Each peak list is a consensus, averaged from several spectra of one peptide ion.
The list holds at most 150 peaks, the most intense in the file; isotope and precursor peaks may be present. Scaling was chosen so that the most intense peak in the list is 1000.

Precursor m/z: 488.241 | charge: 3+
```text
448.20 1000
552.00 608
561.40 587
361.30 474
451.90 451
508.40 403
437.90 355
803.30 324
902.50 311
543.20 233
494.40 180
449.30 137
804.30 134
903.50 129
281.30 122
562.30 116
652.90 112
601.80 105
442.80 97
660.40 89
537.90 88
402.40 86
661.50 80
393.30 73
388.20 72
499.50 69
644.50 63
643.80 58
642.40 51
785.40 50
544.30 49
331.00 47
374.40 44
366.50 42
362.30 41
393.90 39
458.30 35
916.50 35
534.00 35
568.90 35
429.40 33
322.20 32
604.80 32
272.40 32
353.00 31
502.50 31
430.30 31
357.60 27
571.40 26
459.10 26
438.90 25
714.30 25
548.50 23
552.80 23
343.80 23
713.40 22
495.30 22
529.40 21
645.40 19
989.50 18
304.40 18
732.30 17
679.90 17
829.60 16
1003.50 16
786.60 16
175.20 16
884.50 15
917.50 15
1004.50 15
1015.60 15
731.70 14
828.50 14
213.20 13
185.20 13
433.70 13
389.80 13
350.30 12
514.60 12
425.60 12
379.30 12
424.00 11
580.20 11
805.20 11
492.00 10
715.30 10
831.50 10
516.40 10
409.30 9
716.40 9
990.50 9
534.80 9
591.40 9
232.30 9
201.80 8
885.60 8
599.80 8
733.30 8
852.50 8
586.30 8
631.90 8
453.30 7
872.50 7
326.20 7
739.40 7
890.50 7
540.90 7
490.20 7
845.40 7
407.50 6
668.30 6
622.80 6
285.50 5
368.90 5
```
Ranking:
#1 SASHWYAVLSGER	high, 99%
Molecular formula: C65H95N19O20
Matched intensity: 68%
Bonds covered: 5 of 12
Source protein: Ferric citrate uptake sigma factor regulator FecR (fecR, P23485)
Position in protein: 15-27
Stretches of unproven order: S1-A2, S3-A7, G11-R13
Assigned peaks:
  281.30 y5++
  331.00 y6++
  361.30 y3
  362.30 y3 iso1
  402.40 b7++
  442.80 b8-H2O++
  448.20 y4
  449.30 y4 iso1
  451.90 b8++
  508.40 b9++
  543.20 y5-H2O or b10-H2O++
  552.00 b10++
  561.40 y5
  562.30 y5 iso1
  652.90 y11++
  660.40 y6
  785.40 b7-H2O
  786.60 b7-H2O iso1
  803.30 b7
  804.30 b7 iso1
  902.50 b8
  903.50 b8 iso1

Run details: Sampled organism(s): Escherichia coli. Fragmentation by CID. MS2 resolution: low (0.5 m/z tolerance).